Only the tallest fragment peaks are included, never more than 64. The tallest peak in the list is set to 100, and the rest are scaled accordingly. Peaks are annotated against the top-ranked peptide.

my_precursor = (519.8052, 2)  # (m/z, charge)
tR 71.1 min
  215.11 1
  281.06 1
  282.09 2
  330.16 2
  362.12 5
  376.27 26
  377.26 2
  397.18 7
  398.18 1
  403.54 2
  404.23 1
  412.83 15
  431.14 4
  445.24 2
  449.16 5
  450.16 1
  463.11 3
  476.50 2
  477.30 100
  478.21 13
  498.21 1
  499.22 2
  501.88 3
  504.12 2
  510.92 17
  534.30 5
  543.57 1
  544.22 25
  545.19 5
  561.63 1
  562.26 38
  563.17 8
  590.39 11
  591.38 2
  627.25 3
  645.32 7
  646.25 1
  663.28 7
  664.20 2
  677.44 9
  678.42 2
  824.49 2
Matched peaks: 362.12 (b3), 376.27 (y1), 377.26 (y1 13C), 412.83 (y5^2+), 431.14 (b4-H2O), 449.16 (b4), 450.16 (b4 13C), 477.30 (y2), 478.21 (y2 13C), 510.92 (prec-H2O^2+), 534.30 (a5), 544.22 (b5-H2O), 545.19 (b5-H2O 13C), 562.26 (b5), 563.17 (b5 13C), 590.39 (y3), 591.38 (y3 13C), 645.32 (b6-H2O), 646.25 (b6-H2O 13C), 663.28 (b6), 664.20 (b6 13C), 677.44 (y4), 678.42 (y4 13C), 824.49 (y5)
Best hit: VDFSITK(tmt) 98%
Modifications: a TMT 6/10/11-plex tag on K7 | Chemical formula: C45[13C]4H80N9[15N]O14 | Theoretical neutral mass: 1037.5960 Da | Share of listed intensity explained: 89% | Protein match: Transformer-2 protein homolog beta (TRA2B, P62995) | Protein's organism: Homo sapiens | Neutral mass: 1037.596 Da | Order not fixed by the main ion series: V1-D2

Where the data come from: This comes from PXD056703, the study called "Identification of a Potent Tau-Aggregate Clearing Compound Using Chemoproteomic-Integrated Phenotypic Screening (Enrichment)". Sample origin: Homo sapiens. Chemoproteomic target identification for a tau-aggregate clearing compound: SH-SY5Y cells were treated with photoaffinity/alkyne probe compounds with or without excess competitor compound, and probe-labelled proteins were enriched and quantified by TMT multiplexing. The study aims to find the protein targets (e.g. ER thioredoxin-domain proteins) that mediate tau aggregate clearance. Sample conditions: strain: SH-SY5Y; material: cell lysate; extract: streptavidin enrichment of probe-labelled proteins. The enzyme used for digestion was trypsin. Tandem mass spectra were obtained on Orbitrap Fusion Lumos by means of CID fragmentation. Fragments were measured at unit resolution, so match them within 0.5 m/z.